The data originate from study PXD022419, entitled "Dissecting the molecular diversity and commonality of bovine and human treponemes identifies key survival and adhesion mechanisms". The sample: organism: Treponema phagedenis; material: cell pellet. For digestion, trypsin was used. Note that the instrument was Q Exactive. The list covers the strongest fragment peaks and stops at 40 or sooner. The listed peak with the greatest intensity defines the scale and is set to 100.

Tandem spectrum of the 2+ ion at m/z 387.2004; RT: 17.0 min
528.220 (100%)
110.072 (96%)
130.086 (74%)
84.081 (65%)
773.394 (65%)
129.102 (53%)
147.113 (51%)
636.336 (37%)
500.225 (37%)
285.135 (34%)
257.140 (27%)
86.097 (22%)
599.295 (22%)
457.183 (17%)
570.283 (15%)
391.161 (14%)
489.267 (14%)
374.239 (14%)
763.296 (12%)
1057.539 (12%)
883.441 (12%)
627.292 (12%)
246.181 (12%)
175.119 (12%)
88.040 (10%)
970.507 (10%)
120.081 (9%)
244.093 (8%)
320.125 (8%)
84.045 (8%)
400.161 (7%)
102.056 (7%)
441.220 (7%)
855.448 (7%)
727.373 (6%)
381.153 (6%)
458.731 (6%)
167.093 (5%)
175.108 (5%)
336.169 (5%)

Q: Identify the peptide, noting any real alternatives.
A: HFDGAVK - firm, 99%

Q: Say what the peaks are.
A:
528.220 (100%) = b5
110.072 (96%) = imm. H
130.086 (74%) = y1-NH3
84.081 (65%) = imm. K-NH3
773.394 (65%) = precursor
129.102 (53%) = y1-H2O
147.113 (51%) = y1
636.336 (37%) = y6
500.225 (37%) = a5
285.135 (34%) = b2
257.140 (27%) = a2
86.097 (22%) = ?
599.295 (22%) = a6
457.183 (17%) = b4
570.283 (15%) = ?
391.161 (14%) = internal FDGA
489.267 (14%) = y5
374.239 (14%) = y4
763.296 (12%) = ?
1057.539 (12%) = ?
883.441 (12%) = ?
627.292 (12%) = b6
246.181 (12%) = y2
175.119 (12%) = ?
88.040 (10%) = imm. D
970.507 (10%) = ?
120.081 (9%) = imm. F
244.093 (8%) = internal DGA
320.125 (8%) = internal FDG
84.045 (8%) = ?
400.161 (7%) = b3
102.056 (7%) = ?
441.220 (7%) = ?
855.448 (7%) = ?
727.373 (6%) = ?
381.153 (6%) = ?
458.731 (6%) = ?
167.093 (5%) = ?
175.108 (5%) = ?
336.169 (5%) = ?

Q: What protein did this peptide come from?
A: Uridine phosphorylase (udp, A0A0B7GXK4, Treponema phagedenis), residues 40 to 46.

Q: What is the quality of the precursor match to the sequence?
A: By calculation the m/z is 387.2007, which means an error of -0.7 ppm.

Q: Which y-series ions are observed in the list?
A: y1, y2, y4, y5 and y6.

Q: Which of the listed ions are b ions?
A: b2, b3, b4, b5 and b6.